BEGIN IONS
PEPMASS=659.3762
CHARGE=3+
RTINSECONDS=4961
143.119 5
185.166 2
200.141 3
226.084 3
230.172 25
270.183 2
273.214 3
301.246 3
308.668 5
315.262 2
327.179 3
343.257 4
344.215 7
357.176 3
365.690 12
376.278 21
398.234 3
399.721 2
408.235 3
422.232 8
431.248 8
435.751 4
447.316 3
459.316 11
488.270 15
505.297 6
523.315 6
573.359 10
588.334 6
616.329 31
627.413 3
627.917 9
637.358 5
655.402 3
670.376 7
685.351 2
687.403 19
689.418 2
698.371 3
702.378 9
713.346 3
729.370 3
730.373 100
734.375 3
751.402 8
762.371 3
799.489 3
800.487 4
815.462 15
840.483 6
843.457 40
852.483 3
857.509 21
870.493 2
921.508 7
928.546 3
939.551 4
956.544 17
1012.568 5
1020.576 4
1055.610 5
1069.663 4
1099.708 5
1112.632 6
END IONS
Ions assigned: 730.373 [b5]; 843.457 [b6]; 616.329 [b4]; 230.172 [cleaved tag]; 857.509 [y6-CH4SO]; 376.278 [y1]; 687.403 [y4-CH4SO]; 956.544 [b7]; 815.462 [a6]; 488.270 [b3]; 459.316 [y2-CH4SO]; 573.359 [y3-CH4SO]; 702.378 [a5]; 751.402 [y4]; 431.248 [b2]; 921.508 [y6]; 344.215 [b1]; 1112.632 [b9]; 588.334 [a4]; 523.315 [y2]; 637.358 [y3]; 1055.610 [b8]; 800.487 [y5-CH4SO]; 1069.663 [y8-CH4SO]; 1020.576 [y7]; 713.346 [b5-NH3]; 928.546 [a7]; 734.375 [y4-NH3]; 270.183 [int LVG]
Peptide: (tmt)-NSGQNILVGINNM(ox)K(tmt)
Assignment confidence: 0.99
Chemical formula: C78[13C]8H148N22[15N]2O26S; Monoisotopic mass: 1975.0926 Da; Precursor error: +7.1 ppm; Backbone bonds with an ion: 13 of 13; Protein: Flagellin (Dhaf_4189, B8FTV4); Position in protein: 260-273; Organism: Desulfitobacterium hafniense; Neutral mass: 1975.107 Da; Cleavage: one end was not made by the enzyme

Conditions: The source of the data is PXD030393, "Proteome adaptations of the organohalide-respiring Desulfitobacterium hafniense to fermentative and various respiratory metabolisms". Sampled organism(s): Desulfitobacterium hafniense DCB-2. Sample conditions: strain: DCB-2; material: cells; extract: OFF-Gel peptide fraction; fraction: 12. The protein sample was treated with trypsin for digestion. The peptide ions were fragmented by HCD; the mass spectrometer was Orbitrap Fusion Lumos.